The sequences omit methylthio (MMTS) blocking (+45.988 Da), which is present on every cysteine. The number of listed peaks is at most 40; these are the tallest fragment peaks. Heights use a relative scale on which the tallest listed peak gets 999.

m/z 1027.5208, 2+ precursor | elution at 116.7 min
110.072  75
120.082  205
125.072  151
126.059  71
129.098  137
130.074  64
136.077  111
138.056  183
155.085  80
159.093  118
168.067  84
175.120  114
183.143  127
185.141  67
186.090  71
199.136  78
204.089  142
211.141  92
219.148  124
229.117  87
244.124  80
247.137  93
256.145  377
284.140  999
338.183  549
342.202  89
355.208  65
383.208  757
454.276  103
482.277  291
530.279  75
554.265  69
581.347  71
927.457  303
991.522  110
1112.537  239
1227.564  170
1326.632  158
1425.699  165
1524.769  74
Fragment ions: {"383.21": "internal-VPW", "338.18": "y_2", "927.46": "y_7", "482.28": "internal-VPWV", "1112.54": "y_9", "120.08": "Imm-F", "1227.56": "y_10", "1425.70": "y_12", "1326.63": "y_11", "219.15": "a_2", "159.09": "Imm-W", "175.12": "y_1", "136.08": "Imm-Y", "530.28": "b_4", "1524.77": "y_13", "581.35": "internal-PWVVV"}
Match: FVPWVVVDGQPLYTDYR
Posterior probability: 0.99
Modified residues: none
Precursor mass error: -1.9 ppm
Bonds covered: 8 of 16
Source protein: Gamma interferon inducible lysosomal thiol reductase family protein (LOC102604365, M1BU83)
Location: 290-306
Protein's organism: Solanum tuberosum
Neutral mass: 2053.027 Da
Order not fixed by the main ion series: F1-W4, G9-Q10, P11-D15

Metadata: The analysed material came from Solanum tuberosum. Lyophilized tuber tissue solubilized in ammonium bicarbonate/SDS, acetone precipitated, Lys-C and trypsin digested; nanoACQUITY BEH C18 nano-LC (5-35% acetonitrile, 180 min) coupled to Q Exactive, data-dependent MS/MS. Digestion enzyme: trypsin. Instrument of acquisition: Q Exactive.